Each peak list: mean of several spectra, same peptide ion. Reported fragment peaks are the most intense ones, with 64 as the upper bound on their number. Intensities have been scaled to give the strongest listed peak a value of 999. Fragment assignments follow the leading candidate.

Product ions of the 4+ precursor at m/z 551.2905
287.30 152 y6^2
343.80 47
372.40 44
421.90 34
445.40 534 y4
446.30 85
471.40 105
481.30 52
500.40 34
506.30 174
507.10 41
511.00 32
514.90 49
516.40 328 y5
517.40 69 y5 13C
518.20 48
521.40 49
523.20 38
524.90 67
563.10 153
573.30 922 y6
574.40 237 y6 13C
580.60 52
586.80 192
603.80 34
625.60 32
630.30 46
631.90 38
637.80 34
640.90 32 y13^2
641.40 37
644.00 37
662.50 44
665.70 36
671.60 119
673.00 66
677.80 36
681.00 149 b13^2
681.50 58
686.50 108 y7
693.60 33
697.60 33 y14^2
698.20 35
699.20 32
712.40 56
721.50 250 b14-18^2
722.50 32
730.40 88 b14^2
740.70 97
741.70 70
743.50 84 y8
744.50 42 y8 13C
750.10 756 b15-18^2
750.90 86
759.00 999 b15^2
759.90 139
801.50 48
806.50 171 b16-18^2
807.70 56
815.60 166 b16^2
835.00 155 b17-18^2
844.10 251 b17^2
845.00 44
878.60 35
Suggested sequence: SGETADTFISHLTVGIGAGQLK - almost certain
Modified residues: none; Formula: C96H156N26O33; Calculated monoisotopic mass: 2201.1328 Da; Share of listed intensity explained: 67%; Taxon: Schizosaccharomyces pombe; Order not shown by the fragments: S1-F8, S10-T13, G19-K22

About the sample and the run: The sample was taken from Schizosaccharomyces pombe. Fragmentation = CID. Fragments were measured at unit resolution, so match them within 0.5 m/z.